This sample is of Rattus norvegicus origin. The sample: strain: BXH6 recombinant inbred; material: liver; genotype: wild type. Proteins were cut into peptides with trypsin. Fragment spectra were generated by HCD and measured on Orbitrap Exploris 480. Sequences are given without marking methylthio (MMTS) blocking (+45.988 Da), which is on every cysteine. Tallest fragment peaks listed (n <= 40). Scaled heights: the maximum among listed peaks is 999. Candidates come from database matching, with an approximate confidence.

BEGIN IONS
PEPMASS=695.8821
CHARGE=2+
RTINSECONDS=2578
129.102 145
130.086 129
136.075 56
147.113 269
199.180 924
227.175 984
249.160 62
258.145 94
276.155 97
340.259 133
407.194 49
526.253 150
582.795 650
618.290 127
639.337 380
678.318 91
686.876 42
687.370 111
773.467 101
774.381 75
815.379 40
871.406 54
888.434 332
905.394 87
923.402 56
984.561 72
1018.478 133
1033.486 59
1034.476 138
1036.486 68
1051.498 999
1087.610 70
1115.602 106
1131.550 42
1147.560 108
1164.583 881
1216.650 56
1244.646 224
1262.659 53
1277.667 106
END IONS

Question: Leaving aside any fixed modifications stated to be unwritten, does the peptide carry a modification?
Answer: Negative.

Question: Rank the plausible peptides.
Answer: LLIYNRPNMEK
How sure: 99%
Other possibilities: nothing close

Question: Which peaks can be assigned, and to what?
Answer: y1 (147.11); y2 (276.16); y3 (407.19); y5 (618.29); y7 (888.43); y8 (1051.50); y8^2+ (526.25); y9 (1164.58); y9^2+ (582.80); y10 (1277.67); y10^2+ (639.34); b2 (227.18); b3 (340.26); b6 (773.47); b8 (984.56); b9 (1115.60); b10 (1244.65); y1-H2O (129.10); y1-NH3 (130.09); y2-H2O (258.15); y7-NH3 (871.41); y8-H2O (1033.49); y8-NH3 (1034.48); y9-NH3 (1147.56); a2 (199.18); a9 (1087.61); a10 (1216.65); precursor-H2O^2+ (686.88); precursor-NH3^2+ (687.37); immonium Y (136.08)

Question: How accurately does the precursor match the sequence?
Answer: With a calculated m/z of 695.8792, the error comes to +4.2 ppm.

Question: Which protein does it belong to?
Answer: Acyl-CoA synthetase short-chain family member 3, mitochondrial (Acss3, A0A0G2K047), residues 248 to 258.

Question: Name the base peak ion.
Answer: The ion at m/z 1051.498 is y8, corresponding to the last 8 residues (YNRPNMEK), charge 1+.

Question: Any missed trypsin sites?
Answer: It has none.